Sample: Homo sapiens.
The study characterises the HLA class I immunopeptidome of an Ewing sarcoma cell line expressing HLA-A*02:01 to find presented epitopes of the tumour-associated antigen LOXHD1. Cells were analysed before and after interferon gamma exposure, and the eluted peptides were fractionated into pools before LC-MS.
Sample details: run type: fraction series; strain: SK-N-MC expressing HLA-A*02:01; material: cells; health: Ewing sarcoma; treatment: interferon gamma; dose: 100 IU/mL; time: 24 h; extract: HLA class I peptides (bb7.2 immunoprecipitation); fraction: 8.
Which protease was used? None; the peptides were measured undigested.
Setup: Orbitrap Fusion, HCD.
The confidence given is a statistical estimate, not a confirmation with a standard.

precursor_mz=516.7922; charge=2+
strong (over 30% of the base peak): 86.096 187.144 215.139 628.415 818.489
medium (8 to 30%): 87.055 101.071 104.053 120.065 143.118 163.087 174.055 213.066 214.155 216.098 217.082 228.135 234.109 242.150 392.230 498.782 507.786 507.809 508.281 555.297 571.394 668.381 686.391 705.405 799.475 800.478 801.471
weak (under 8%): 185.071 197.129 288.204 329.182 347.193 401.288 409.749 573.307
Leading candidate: QLMSLIINT [99%]
Formula: C45H81N11O14S
Calculated mass: 1031.5685 Da
Mass error: +1.3 ppm
Share of listed intensity explained: 35%
Bond coverage: 5 of 8
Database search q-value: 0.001
Observed mass: 1031.570 Da
Labelled peaks: y1 at 120.065, y2 at 234.109, y3 at 347.193, b2 at 242.150, b5 at 573.307, b6 at 686.391, b7 at 799.475, y2-18 at 216.098, y2-17 at 217.082, y3-18 at 329.182, b5-18 at 555.297, b6-18 at 668.381, a1 at 101.071, a2 at 214.155, precursor-18^2+ at 507.786, precursor-17^2+ at 508.281, imm. L/I at 86.096, imm. N at 87.055, imm. M at 104.053